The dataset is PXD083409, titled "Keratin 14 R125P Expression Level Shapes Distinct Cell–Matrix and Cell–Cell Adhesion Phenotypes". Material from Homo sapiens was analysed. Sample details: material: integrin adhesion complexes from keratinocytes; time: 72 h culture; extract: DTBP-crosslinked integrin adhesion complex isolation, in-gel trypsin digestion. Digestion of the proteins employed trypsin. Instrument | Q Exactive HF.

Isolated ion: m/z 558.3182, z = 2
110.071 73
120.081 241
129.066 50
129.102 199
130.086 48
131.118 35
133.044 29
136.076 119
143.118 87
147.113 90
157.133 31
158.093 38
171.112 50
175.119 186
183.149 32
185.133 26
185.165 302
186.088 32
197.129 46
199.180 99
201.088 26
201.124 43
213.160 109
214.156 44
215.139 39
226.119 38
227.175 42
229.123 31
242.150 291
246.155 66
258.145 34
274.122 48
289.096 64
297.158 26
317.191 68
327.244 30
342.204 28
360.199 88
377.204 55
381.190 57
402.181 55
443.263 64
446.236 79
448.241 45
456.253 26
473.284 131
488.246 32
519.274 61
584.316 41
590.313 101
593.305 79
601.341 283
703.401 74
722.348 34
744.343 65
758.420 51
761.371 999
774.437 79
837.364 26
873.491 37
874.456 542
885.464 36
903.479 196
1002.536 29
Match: LVEALAAATEK
Posterior probability: 99%
Mods: none | Calculated mass: 1114.6234 Da | Error: -1.4 ppm | Intensity explained: 24% | Protein match: Tudor-interacting repair regulator protein (NUDT16L1, Q9BRJ7) | Residues: 188-198 | Taxon: Homo sapiens
Fragment ions: y1-H2O 129.10 | y1-NH3 130.09 | y1 147.11 | a2 185.17 | b2 213.16 | y2-H2O 258.15 | b3 342.20 | y3 377.20 | y4 448.24 | y5 519.27 | y6 590.31 | y7 703.40 | y8 774.44 | y9-H2O 885.46 | y9 903.48 | y10 1002.54